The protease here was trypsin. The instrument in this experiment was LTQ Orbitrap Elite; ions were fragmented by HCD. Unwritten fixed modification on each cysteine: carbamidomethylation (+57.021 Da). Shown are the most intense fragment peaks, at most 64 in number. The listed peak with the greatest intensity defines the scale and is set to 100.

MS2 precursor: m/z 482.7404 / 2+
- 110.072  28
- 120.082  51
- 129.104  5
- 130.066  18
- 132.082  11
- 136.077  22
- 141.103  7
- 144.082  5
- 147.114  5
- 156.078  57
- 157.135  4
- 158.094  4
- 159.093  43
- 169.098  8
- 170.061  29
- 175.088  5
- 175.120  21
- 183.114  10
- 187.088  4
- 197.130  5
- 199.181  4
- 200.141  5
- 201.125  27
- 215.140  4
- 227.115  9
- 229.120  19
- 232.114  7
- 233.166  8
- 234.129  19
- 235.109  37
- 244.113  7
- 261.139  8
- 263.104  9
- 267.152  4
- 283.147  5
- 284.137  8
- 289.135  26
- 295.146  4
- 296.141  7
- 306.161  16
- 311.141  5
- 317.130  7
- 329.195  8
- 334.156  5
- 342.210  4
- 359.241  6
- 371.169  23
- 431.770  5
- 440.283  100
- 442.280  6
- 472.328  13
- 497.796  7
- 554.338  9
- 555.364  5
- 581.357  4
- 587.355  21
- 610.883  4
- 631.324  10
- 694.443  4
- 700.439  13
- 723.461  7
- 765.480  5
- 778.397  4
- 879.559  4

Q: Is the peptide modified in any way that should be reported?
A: No reportable modification.

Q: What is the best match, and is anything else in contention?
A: WFFISGAH
Estimated confidence: high, 99%
Other candidates: none

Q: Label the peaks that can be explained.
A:
- 156.078: y1
- 227.115: y2
- 284.137: y3
- 371.169: y4
- 631.324: y6
- 778.397: y7
- 334.156: b2
- 306.161: a2
- 110.072: immonium H
- 120.082: immonium F
- 159.093: immonium W
Probable second peptide in the scan: DFIDIAIR (2+, m/z 481.77): y1 175.120, b2 263.104, y3 359.241, y4 472.328, y5 587.355, y6 700.439